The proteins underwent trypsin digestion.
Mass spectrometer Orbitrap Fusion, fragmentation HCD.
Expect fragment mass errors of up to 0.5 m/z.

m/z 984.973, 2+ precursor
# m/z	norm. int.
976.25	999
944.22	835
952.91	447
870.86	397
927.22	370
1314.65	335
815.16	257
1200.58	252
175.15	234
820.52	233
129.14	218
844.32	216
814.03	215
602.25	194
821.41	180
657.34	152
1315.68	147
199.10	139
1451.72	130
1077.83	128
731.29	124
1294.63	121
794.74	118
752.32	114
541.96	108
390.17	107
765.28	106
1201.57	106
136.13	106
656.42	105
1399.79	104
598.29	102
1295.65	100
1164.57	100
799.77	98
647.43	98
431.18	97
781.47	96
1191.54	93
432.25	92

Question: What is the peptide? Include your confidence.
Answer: QM[+15.9949]NQHNGWLLEGQIER (0.99)

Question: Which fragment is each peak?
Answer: y1 175.15, b3 390.17, y5 602.25, y6 731.29, b6-17 752.32, y13-18^2 781.47, y7 844.32, precursor-18^2 976.25, y10 1200.58, y10 M+1 1201.57, y11 1314.65, y11 M+1 1315.68, y12 1451.72